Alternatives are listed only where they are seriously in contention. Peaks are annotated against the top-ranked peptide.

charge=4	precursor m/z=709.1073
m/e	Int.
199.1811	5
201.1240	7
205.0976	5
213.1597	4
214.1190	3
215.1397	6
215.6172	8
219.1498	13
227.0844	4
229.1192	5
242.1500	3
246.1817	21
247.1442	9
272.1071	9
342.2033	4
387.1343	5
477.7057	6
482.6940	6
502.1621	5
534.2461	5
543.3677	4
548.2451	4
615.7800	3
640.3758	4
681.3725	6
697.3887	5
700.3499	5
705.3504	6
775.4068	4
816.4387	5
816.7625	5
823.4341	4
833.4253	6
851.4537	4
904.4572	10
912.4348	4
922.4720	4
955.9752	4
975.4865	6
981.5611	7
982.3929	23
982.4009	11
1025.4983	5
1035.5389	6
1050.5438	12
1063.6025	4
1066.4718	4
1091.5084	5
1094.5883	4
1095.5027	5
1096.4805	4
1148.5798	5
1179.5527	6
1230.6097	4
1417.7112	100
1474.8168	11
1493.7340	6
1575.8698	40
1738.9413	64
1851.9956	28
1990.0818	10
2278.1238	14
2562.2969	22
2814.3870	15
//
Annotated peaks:
- int EV-CO, 201.12
- int LT, 215.14
- int EV, 229.12
- y(2), 246.18
- b(2), 272.11
- b(3), 387.13
- b(8)-H2O++, 482.69
- b(4), 502.16
- b(9)++, 548.25
- y(11)++, 681.37
- y(17)+++, 697.39
- y(20)+++, 816.44
- b(8), 982.39
- b(17)-NH3++, 1025.50
- b(19)++, 1148.58
- y(12), 1474.82
- y(13), 1575.87
- y(14), 1738.94
- y(15), 1852.00
- b(19)-H2O, 2278.12
- y(21), 2562.30
Peptide matches: {"C(pyrocam)KDDELTHLYTLILRPDQTYEVK": 0.75, "none of these": 0.25}

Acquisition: The specimen is from Danio rerio. The study asks how Notch signaling affects bone regeneration after mandibular injury in zebrafish, using pharmacological Notch inhibition and conditional transgenic Notch stimulation. Proteomics of the regenerating mandible tissue was used to examine how Notch shapes the metabolic landscape of the callus. Protease for the digest: trypsin. Mass spectrometer used: Q Exactive HF. Processing: isotope clusters collapsed and converted to charge 1; other peaks left as measured.